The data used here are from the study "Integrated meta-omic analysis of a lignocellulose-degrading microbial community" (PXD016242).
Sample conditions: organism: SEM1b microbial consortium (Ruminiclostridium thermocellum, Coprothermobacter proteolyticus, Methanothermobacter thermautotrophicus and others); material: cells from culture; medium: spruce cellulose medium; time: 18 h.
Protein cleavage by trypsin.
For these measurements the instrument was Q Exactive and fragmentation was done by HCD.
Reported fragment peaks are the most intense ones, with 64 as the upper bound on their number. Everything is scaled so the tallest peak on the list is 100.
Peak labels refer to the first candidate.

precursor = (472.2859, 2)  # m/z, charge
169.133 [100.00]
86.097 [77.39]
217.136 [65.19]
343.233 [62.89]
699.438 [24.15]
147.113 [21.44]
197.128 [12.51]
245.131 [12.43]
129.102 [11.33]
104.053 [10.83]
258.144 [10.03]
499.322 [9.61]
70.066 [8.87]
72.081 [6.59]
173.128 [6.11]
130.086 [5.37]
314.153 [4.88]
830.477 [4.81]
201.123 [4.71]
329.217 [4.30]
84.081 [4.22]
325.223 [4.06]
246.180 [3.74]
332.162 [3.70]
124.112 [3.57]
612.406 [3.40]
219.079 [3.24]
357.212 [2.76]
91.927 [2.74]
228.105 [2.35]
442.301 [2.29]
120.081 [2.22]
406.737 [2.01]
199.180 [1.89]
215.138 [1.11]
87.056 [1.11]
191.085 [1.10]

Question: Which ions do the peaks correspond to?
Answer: 70.066 imm P, 72.081 imm V, 84.081 imm K-17, 86.097 imm L/I, 104.053 imm M, 129.102 y1-18, 130.086 y1-17, 147.113 y1, 169.133 VP-28 internal, 173.128 SL-28 internal, 191.085 MS-28 internal, 197.128 VP internal, 201.123 SL internal, 217.136 a2, 219.079 MS internal, 245.131 b2, 246.180 y2, 258.144 SLG internal, 314.153 b3-18, 325.223 y3-18, 332.162 b3, 343.233 y3, 357.212 SLGV internal, 406.737 y8-18(2+), 442.301 y4, 499.322 y5, 612.406 y6, 699.438 y7, 830.477 y8

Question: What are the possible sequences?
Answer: LMSLGVPVK
Posterior probability: 0.99
Competing matches: nothing close

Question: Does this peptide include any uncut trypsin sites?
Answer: Missed cleavages: none.